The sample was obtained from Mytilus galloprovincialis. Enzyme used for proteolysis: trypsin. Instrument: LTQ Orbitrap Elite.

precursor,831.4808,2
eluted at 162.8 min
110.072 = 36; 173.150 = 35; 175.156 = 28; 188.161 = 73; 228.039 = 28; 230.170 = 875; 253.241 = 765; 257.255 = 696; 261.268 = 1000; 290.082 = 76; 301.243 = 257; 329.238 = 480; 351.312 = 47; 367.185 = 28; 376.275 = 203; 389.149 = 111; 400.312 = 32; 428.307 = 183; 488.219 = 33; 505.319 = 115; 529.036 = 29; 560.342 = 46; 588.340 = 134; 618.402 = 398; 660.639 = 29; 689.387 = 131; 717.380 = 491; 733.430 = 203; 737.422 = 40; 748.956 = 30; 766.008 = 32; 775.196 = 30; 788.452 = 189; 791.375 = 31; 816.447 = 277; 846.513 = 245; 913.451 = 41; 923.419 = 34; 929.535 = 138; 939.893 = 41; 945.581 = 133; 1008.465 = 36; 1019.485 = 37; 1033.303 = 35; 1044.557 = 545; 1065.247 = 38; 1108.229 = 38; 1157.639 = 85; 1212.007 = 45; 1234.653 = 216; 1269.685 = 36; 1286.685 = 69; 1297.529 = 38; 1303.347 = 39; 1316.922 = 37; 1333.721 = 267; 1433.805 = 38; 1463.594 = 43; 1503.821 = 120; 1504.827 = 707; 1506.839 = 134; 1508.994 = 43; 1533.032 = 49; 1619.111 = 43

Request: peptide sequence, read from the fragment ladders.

The precursor, m/z 831.4808 with charge state 2+, has neutral mass 1660.947 Da.

y series, C-terminal end first, starting from the mass of water plus a proton (19.018):
y1 376.275: +357.257 = K(+229.16)
y2 505.319: +129.044 = E
y3 618.402: +113.083 = L/I
y4 733.430: +115.028 = D
y5 846.513: +113.083 = L/I
y6 945.581: +99.068 = V
y8 1234.653: +289.072 = a gap, perhaps C(+57.02) + E
y9 1333.721: +99.068 = V
End of the y ladder to MH+: 328.23 = V with the terminal +229.16

From the N-terminus, the b series, with one proton (1.007) as its origin:
b1 329.238: +328.231 = V with the terminal +229.16
b2 428.307: +99.069 = V
b3 588.340: +160.033 = C(+57.02)
b4 717.380: +129.040 = E
b5 816.447: +99.067 = V
b6 929.535: +113.088 = L/I
b7 1044.557: +115.022 = D
b8 1157.639: +113.082 = L/I
b9 1286.685: +129.046 = E
Interval from the last b ion to the full peptide (MH+ less H2O): 357.26 = K(+229.16)

The peptide that matches is [TMT6plex]-VVC[Carbamidomethyl]EVLDLEK[TMT6plex], with a calculated mass of 1660.948 Da. The masses do not tell L from I, so that choice is not read from the ladders.

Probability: 0.99
Fragment matches: 230.170 intact tag | 290.082 int(C[Carbamidomethyl]E) | 301.243 a1 | 329.238 b1 | 376.275 y1 | 389.149 int(VC[Carbamidomethyl]E) | 400.312 a2 | 428.307 b2 | 488.219 int(VC[Carbamidomethyl]EV) | 505.319 y2 | 560.342 a3 | 588.340 b3 | 618.402 y3 | 689.387 a4 | 717.380 b4 | 733.430 y4 | 788.452 a5 | 816.447 b5 | 846.513 y5 | 929.535 b6 | 945.581 y6 | 1044.557 b7 | 1157.639 b8 | 1234.653 y8 | 1286.685 b9 | 1333.721 y9